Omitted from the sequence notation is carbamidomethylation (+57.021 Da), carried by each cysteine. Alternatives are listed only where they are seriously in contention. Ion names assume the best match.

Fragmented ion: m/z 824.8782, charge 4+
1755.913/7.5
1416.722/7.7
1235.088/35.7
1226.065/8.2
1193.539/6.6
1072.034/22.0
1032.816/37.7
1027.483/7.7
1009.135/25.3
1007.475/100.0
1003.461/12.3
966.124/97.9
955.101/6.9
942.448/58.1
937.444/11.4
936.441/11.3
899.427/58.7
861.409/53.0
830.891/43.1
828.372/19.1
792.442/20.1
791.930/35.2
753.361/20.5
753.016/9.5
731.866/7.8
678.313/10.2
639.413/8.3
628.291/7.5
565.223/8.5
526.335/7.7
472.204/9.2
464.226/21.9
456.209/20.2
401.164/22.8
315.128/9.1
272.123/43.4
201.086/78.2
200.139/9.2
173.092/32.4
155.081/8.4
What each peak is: 464.226 = y4, 830.891 = y15(2+), 1007.475 = y18(2+), 753.016 = y20(3+), 1235.088 = y22(2+), 861.409 = y23(3+), 899.427 = y24(3+), 942.448 = y25(3+), 966.124 = y26(3+), 1009.135 = y27(3+), 1032.816 = y28(3+), 201.086 = b2, 272.123 = b3, 401.164 = b4, 472.204 = b5, 828.372 = b8, 1226.065 = y22-18(2+), 173.092 = a2, 315.128 = int AEN, 456.209 = int PDDK
Candidates, best first:
  AEAEAENLPDDKPQQPTRPQEQSTGDTMGR (prob. 90%)
PTMs: none; Molecular formula: C133H214N42O54S; Calculated monoisotopic mass: 3295.5011 Da; Precursor mass error: -5.3 ppm; Bonds covered: 11 of 29; Taxon: Homo sapiens; Neutral mass: 3295.484 Da; Stretches of unproven order: A1-E2, P9-D10, D11-K12, P13-Q15, P16-D26, T27-R30

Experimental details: Biological source: Homo sapiens. The fragments were produced by HCD.